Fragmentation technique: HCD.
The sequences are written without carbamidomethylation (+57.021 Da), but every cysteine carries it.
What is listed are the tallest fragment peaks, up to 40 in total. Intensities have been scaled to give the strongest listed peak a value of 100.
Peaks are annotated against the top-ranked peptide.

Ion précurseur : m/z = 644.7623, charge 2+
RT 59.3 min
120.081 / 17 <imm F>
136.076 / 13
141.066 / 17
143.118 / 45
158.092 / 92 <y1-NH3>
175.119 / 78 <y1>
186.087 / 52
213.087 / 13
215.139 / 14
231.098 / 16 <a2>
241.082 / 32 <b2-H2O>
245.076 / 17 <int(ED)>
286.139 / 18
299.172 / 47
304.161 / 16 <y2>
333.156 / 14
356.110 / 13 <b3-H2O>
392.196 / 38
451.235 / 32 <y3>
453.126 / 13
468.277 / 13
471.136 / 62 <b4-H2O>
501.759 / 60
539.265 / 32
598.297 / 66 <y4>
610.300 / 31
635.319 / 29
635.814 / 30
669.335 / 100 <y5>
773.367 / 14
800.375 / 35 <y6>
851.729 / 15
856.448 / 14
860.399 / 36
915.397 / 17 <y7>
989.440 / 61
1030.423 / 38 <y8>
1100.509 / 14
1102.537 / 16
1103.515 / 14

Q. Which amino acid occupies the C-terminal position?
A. Arginine (R).

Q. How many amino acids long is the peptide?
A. 10 residues in total.

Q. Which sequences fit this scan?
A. EEDDMAFFER (prob. 99%)

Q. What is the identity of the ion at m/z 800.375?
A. It is y6 at m/z 800.375: the last 6 residues (MAFFER), charge 1+.

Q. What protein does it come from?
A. Protein FAM221A (FAM221A, A4D161), residues 262 to 271.

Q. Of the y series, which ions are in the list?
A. y1, y2, y3, y4, y5, y6, y7 and y8.

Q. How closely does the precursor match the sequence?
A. Taking 644.7612 as the calculated m/z, the error equals +1.8 ppm.